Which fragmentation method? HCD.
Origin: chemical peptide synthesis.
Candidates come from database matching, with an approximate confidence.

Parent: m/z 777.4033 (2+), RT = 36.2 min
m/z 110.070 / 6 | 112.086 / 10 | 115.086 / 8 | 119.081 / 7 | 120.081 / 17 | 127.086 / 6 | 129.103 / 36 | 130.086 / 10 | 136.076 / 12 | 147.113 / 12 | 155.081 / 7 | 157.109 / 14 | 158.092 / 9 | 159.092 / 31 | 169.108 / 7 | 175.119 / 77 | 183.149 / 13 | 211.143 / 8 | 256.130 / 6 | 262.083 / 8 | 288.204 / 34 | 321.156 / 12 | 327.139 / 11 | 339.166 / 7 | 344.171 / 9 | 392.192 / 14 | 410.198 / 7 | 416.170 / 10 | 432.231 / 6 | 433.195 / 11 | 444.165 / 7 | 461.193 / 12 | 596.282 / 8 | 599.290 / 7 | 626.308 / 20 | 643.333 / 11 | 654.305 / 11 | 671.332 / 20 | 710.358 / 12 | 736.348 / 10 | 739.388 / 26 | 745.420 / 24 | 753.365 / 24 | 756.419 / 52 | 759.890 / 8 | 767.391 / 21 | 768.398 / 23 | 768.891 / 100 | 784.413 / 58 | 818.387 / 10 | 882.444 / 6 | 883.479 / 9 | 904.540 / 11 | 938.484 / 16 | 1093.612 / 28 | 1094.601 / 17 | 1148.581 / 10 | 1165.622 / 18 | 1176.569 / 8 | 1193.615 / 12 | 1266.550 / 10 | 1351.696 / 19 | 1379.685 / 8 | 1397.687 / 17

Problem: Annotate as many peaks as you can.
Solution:
m/z 175.119: y1
m/z 432.231: y3
m/z 883.479: y8
m/z 1093.612: y10
m/z 1397.687: y13
m/z 461.193: b4
m/z 671.332: b6
m/z 784.413: b7
m/z 938.484: b9
m/z 1193.615: b12
m/z 1379.685: b13
m/z 157.109: y1-H2O
m/z 158.092: y1-NH3
m/z 344.171: y2-NH3
m/z 599.290: y5-NH3
m/z 753.365: y7-NH3
m/z 444.165: b4-NH3
m/z 654.305: b6-NH3
m/z 767.391: b7-NH3
m/z 1176.569: b12-NH3
m/z 433.195: a4
m/z 643.333: a6
m/z 756.419: a7
m/z 1351.696: a13
m/z 768.398: precursor-H2O(2+)
m/z 768.891: precursor-NH3(2+)
m/z 127.086: PG-CO internal
m/z 155.081: PG internal
m/z 183.149: PL-CO internal
m/z 211.143: PL internal
m/z 256.130: PSA internal
m/z 339.166: PGPS internal
m/z 596.282: PGPSAW internal
m/z 112.086: imm R-NH3
m/z 159.092: imm W

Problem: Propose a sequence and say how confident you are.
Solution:
* RGSC[Carbamidomethyl]PLLPGPSAWR (very high, 99%)